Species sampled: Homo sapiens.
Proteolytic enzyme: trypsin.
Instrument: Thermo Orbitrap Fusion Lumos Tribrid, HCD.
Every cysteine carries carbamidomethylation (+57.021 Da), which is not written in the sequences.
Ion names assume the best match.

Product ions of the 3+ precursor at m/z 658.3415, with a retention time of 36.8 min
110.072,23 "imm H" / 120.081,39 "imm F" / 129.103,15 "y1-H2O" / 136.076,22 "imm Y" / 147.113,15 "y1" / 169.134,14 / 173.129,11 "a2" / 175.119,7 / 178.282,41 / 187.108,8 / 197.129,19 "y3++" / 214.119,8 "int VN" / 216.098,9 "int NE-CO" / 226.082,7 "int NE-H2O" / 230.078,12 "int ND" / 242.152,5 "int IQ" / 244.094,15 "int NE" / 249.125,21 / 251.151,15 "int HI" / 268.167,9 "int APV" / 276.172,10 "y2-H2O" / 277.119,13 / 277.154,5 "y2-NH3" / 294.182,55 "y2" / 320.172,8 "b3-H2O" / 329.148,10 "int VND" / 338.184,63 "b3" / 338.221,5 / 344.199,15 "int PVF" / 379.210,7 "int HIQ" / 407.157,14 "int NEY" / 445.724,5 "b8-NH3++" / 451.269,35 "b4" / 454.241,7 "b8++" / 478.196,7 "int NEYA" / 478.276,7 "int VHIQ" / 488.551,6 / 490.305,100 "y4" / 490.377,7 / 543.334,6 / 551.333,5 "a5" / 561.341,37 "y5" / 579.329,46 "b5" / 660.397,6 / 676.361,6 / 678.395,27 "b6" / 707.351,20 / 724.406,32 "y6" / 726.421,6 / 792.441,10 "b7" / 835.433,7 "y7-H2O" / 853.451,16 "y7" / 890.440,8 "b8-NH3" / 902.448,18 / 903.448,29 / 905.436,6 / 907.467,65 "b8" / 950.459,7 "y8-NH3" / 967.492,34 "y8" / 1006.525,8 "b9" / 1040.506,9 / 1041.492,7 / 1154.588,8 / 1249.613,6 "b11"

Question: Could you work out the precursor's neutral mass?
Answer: The neutral mass is 1972.003 Da, from (m/z − 1.00728) × 3.

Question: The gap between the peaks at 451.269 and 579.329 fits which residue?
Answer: The gap equals 128.060 and corresponds to glutamine (Q), which has a residue mass of 128.059.

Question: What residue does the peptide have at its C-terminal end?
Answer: Lysine, symbol K.

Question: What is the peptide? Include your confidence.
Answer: TVHIQVNDVNEYAPVFK
Conf.: 99%